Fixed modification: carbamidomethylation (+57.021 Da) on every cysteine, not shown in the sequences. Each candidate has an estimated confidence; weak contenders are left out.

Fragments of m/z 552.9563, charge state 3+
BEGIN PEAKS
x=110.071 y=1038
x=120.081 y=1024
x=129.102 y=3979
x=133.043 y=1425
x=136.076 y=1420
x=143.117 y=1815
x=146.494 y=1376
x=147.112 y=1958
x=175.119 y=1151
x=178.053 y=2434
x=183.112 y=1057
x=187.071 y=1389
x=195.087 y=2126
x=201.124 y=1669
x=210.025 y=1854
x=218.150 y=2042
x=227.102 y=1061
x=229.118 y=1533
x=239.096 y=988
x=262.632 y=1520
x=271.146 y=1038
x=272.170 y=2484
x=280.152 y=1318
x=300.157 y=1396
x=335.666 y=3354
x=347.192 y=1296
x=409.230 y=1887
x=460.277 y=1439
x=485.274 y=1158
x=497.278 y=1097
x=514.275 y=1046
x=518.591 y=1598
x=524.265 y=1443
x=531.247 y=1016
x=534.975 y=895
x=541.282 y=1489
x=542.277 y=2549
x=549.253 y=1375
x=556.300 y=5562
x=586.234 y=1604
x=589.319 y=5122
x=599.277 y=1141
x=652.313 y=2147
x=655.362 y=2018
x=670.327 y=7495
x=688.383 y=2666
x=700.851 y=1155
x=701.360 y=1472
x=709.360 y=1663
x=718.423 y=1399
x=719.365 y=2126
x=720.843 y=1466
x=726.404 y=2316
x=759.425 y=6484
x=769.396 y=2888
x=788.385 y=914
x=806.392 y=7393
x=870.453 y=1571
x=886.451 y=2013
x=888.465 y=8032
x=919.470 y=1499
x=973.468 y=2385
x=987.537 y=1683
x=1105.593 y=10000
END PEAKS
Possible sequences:
  ERQQQVEAVELEAK	secure, 99%
Modified residues: none | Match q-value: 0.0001 | Residues the ladder does not order: E1-Q5
Ion assignments: 888.465: y8 | 670.327: b5 | 759.425: y7 | 589.319: y5 | 129.102: y1-H2O | 335.666: b5^2+ | 769.396: b6 | 688.383: y6 | 652.313: b5-H2O | 218.150: y2 | 147.112: y1 | 987.537: y9 | 201.124: y2-NH3 | 870.453: y8-H2O | 262.632: b4-H2O^2+ | 541.282: int RQQQ | 460.277: y4 | 300.157: int VEA | 347.192: y3

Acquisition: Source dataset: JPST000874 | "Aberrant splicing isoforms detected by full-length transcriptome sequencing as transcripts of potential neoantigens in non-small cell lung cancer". Origin (species): Homo sapiens. Sample details: material: cultured cells; health: non-small cell lung cancer; strain: VMRC-LCD; extract: tryptic peptides, SCX-StageTip fractionated. Digestion of the proteins employed trypsin. Acquired on Orbitrap Fusion Lumos.